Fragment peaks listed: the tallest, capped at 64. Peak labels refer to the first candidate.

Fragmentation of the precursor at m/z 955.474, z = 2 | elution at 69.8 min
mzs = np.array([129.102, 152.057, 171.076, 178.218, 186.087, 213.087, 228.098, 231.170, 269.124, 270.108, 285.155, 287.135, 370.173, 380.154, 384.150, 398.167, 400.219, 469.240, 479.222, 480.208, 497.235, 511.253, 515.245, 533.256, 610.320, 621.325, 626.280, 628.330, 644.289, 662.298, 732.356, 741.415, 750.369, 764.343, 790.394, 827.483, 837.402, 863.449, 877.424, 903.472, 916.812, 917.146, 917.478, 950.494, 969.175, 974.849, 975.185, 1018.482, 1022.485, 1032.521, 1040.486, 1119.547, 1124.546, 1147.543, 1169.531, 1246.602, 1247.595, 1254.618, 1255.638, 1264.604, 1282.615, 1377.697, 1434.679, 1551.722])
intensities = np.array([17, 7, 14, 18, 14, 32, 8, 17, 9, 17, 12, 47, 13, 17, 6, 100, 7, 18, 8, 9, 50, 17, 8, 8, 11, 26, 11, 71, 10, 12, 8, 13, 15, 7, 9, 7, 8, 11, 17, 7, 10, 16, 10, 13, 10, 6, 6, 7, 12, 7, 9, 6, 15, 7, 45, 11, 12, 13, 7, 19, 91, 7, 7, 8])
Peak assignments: 228.098 is b3-H2O | 231.170 is y2 | 270.108 is int PDG | 285.155 is int GQV | 398.167 is int PDGQ | 497.235 is int PDGQV | 515.245 is b6-H2O | 533.256 is b6 | 610.320 is y6-H2O | 628.330 is y6 | 644.289 is b7-H2O | 662.298 is b7 | 741.415 is y7 | 790.394 is b8 | 877.424 is b9 | 1022.485 is b10-H2O | 1040.486 is b10 | 1169.531 is b11 | 1254.618 is a12 | 1264.604 is b12-H2O | 1282.615 is b12 | 1377.697 is y12 | 1551.722 is b15
Match: ASSSSLEKSYELPDGQVI
ID confidence: high
Modified residues: none | Formula: C82H132N20O32 | Calculated mass: 1908.9317 Da | Explained intensity: 53% | Order taken from the database: A1-L6, P13-G15, V17-I18

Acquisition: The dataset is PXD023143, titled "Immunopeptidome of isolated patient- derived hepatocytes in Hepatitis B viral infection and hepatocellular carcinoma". The sample material stems from Homo sapiens. Recorded for this sample: extract: HLA-I bound peptides (immunoprecipitation). No protease was added before measurement. Peptides were fragmented with HCD and the spectra were recorded on Orbitrap Fusion Lumos.